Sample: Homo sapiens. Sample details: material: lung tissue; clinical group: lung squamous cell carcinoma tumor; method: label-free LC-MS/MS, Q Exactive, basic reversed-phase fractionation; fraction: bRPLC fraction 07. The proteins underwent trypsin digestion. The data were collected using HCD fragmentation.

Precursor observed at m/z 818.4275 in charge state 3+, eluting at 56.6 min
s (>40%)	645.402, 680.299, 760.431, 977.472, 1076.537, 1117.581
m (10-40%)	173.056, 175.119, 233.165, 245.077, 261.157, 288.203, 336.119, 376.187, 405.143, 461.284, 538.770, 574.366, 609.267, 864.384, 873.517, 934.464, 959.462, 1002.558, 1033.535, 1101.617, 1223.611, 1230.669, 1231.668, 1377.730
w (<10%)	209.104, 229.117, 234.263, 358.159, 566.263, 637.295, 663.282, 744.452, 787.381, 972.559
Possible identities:
* [Carbamyl]-VAEEHAPSIVFIDEIDAIGTKR, 0.99
PTMs: carbamylation on the N-terminus; Chemical formula: C108H173N29O36; Calculated monoisotopic mass: 2452.2598 Da; Bond coverage: 14 of 21; Protein's organism: Homo sapiens; Precursor neutral mass: 2452.261 Da
Identified fragments: y1 at 175.119 | y4 at 461.284 | y5 at 574.366 | y6 at 645.402 | y7 at 760.431 | y8 at 873.517 | y9 at 1002.558 | y10 at 1117.581 | y11 at 1230.669 | y12 at 1377.730 | b5 at 609.267 | b6 at 680.299 | b8 at 864.384 | b9 at 977.472 | b10 at 1076.537 | b10^2 at 538.770 | b11 at 1223.611 | b9-18 at 959.462 | HA internal at 209.104 | ID internal at 229.117 | DE internal at 245.077 | IDE internal at 358.159 | FID internal at 376.187 | y11 M+1 at 1231.668